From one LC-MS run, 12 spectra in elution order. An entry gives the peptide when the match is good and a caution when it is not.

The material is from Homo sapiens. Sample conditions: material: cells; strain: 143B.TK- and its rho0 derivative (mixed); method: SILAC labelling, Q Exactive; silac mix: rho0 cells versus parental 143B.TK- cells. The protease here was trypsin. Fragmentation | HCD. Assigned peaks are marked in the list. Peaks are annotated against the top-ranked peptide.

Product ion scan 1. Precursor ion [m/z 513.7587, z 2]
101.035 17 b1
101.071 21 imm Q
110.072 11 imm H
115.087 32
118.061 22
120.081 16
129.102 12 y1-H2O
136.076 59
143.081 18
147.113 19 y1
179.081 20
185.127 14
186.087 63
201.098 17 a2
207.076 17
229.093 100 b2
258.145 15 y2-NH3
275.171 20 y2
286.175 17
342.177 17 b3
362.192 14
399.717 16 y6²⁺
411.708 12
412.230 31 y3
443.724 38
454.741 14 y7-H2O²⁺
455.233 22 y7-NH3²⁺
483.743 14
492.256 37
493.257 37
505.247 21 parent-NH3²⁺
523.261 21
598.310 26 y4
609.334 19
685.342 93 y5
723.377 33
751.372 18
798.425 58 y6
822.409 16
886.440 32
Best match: [Carbamyl]-GQLSWHQK
Assignment confidence: high
Mass error: -1.4 ppm; Matched intensity: 48%; Protein: SWI/SNF-related matrix-associated actin-dependent regulator of chromatin subfamily B member 1 (SMARCB1, Q12824)

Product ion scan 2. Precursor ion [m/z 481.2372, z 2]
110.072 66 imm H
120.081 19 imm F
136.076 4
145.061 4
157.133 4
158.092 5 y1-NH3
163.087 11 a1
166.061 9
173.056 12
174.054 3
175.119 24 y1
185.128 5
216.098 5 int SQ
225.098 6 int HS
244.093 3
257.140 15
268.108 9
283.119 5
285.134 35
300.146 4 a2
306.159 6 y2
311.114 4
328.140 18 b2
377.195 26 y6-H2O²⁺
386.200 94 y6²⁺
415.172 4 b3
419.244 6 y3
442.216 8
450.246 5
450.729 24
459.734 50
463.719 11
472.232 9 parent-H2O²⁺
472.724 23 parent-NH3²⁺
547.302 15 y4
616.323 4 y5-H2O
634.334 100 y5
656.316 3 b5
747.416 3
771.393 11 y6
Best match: [Carbamyl]-FHSQLMR
Assignment confidence: high
Mass error: -0.1 ppm; Matched intensity: 68%; Protein: Signal recognition particle 9 kDa protein (SRP9, P49458)

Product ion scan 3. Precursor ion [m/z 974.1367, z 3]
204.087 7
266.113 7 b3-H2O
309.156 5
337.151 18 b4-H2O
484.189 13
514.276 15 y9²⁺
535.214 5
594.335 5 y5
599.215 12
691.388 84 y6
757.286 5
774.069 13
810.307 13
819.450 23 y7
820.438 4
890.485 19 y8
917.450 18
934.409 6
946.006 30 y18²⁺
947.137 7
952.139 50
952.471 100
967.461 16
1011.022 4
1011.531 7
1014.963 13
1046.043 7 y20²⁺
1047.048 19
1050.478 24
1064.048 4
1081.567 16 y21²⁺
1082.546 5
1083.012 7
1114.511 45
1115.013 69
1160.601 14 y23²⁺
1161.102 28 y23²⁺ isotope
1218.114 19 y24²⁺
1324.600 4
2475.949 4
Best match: Q[Deamidated]GPAMDGTAAEPRPGAGSLQHAQPPPQPR
Assignment confidence: low
Could also be: QGPAMDGTAAEPRPGAGSLQHAQPPPQPR with an M+1 precursor (very low)

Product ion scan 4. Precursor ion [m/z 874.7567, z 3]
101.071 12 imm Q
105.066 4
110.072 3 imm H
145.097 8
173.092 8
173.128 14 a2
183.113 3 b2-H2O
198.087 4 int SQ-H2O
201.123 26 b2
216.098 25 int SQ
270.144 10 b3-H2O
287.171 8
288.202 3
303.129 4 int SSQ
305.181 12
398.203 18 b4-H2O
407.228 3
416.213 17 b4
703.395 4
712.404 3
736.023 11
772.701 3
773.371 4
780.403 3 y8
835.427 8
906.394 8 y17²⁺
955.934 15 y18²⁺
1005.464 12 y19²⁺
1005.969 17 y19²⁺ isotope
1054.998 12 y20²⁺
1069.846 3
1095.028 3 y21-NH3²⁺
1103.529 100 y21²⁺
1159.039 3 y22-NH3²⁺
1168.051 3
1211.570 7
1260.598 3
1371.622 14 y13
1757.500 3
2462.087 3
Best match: LSSQPVVVESSHPYTDDTSTSGTVK with an M+1 precursor
Assignment confidence: fairly high
Matched intensity: 76%; Protein: E3 ubiquitin-protein ligase HERC2 (HERC2, O95714)

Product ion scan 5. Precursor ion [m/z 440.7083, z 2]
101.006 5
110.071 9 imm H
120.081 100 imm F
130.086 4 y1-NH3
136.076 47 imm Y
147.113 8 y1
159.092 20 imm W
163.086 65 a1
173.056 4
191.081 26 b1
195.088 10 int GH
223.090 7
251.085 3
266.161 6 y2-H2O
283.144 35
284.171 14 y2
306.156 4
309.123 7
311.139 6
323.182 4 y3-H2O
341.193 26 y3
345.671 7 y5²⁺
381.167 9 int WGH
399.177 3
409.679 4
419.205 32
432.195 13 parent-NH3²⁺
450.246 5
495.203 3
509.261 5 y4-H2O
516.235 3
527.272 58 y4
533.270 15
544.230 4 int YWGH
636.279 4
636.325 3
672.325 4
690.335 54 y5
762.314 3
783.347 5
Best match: [Carbamyl]-FYWGHK
Assignment confidence: high
Mass error: -0.8 ppm; Matched intensity: 76%; Protein: ATP-citrate synthase (ACLY, P53396)

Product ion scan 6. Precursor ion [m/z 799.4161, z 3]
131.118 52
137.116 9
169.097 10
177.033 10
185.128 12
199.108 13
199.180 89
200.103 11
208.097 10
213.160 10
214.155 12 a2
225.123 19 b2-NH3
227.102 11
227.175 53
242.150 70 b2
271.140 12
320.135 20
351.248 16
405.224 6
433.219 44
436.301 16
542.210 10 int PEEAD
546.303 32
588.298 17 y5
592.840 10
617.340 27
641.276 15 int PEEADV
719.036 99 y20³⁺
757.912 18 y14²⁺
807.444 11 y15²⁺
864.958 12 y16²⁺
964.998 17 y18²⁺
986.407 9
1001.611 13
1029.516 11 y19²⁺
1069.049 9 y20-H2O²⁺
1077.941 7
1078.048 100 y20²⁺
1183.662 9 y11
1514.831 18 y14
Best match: LQPEEADVPAYPKVATVPQSEK
Assignment confidence: fairly high
Mass error: -0.3 ppm; Matched intensity: 47%; Protein: Death-inducer obliterator 1 (DIDO1, Q9BTC0)

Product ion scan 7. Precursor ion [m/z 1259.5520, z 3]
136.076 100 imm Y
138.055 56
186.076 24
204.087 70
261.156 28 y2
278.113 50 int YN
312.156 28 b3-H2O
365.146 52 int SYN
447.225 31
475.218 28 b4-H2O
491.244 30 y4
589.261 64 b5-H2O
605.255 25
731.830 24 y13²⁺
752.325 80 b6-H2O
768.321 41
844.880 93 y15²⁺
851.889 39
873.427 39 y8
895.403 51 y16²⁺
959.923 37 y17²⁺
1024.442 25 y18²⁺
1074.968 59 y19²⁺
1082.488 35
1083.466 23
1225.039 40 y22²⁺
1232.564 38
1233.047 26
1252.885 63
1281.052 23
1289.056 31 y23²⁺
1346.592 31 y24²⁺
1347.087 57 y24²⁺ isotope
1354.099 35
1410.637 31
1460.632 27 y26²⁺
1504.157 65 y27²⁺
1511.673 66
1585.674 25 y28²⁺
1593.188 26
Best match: Q[Deamidated]ISYNYSDLDQSNVTEETPEGEEHHPVADTENK
Assignment confidence: medium
Could also be: QISYNYSDLDQSNVTEETPEGEEHHPVADTENK with an M+1 precursor (very low)
Protein: SERPINE1 mRNA-binding protein 1 (SERBP1, Q8NC51)

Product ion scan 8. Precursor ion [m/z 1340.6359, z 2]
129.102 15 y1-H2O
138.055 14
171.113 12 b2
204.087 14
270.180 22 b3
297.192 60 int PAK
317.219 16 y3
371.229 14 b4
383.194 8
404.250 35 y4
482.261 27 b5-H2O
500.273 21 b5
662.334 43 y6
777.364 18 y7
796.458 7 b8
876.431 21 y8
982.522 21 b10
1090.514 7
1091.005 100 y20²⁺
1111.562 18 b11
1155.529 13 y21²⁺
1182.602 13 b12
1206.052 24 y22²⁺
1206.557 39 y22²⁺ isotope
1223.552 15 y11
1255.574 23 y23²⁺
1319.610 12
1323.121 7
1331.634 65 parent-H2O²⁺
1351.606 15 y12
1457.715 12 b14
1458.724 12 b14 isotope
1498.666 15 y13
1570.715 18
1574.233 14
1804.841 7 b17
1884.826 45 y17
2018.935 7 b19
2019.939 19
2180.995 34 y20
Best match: AVVTEPAKGEEAFQMSEVDEESGLK
Assignment confidence: high
Mass error: -0.5 ppm; Matched intensity: 88%; Protein: Zinc finger protein 638 (ZNF638, Q14966)

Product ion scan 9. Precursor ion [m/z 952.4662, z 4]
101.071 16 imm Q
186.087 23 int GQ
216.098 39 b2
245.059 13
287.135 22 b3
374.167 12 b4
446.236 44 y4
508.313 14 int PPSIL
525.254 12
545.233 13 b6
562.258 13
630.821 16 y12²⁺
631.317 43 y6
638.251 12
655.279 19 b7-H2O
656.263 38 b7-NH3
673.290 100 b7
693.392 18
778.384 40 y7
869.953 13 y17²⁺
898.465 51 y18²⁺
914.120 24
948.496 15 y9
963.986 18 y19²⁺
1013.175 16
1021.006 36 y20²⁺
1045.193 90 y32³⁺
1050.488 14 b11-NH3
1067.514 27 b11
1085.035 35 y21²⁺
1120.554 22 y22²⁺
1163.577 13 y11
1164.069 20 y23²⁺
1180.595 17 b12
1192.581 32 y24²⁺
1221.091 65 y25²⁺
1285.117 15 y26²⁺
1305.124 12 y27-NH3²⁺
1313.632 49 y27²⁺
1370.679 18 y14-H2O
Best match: SQASGNQPPSILGQGGSAQNMGPRPGAPSQGLFGQPSSR with an M+1 precursor
Assignment confidence: fairly high
Matched intensity: 90%; Protein: Nuclear receptor coactivator 5 (NCOA5, Q9HCD5)

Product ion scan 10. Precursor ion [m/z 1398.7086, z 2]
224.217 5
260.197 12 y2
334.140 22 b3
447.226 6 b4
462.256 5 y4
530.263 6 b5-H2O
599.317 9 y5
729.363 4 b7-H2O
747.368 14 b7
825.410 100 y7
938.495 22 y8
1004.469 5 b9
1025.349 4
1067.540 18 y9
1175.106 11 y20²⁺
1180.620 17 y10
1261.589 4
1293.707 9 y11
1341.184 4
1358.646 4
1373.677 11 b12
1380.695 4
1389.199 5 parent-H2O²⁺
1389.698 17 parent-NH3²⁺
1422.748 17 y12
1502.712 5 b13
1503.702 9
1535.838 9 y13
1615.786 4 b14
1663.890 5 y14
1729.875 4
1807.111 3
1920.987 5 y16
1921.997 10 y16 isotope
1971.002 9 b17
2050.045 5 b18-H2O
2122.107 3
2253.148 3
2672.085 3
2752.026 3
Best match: DAFITQAQEQQIELLEIPEHSDIK with an M+1 precursor
Assignment confidence: fairly high
Matched intensity: 87%; Protein: CWF19-like protein 1 (CWF19L1, Q69YN2)

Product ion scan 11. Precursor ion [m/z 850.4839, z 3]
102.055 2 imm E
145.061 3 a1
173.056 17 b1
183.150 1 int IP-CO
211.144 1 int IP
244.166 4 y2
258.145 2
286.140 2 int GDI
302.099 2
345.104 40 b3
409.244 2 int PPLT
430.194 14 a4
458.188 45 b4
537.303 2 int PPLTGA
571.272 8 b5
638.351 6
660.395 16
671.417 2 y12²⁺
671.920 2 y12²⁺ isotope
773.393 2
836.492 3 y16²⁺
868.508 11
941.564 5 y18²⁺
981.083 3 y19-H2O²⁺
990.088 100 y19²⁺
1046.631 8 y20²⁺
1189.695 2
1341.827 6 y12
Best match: [Carbamyl]-EGDIIPPLTGATPPLIGHLKLEPK
Assignment confidence: fairly high
Mass error: +1.3 ppm; Matched intensity: 87%; Protein: TP53-binding protein 1 (TP53BP1, Q12888)

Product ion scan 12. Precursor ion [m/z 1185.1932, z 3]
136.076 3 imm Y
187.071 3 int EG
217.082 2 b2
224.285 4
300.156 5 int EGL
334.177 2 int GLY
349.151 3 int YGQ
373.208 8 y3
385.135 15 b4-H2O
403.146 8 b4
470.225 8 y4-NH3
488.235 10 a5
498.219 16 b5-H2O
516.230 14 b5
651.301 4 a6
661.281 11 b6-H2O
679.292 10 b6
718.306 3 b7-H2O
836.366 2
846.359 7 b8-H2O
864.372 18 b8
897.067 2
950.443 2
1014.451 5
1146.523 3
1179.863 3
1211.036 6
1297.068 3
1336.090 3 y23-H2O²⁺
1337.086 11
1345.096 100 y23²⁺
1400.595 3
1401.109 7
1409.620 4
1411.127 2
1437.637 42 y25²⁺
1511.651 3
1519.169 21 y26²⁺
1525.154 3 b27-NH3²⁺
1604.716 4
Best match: ESEGLYGQPGDETYQDIFRDFSQMASNNPEK with an M+1 precursor
Assignment confidence: very low
Could also be: ESEGLYGQPGDETYQDIFRDFSQMASNN[Deamidated]PEK (very low)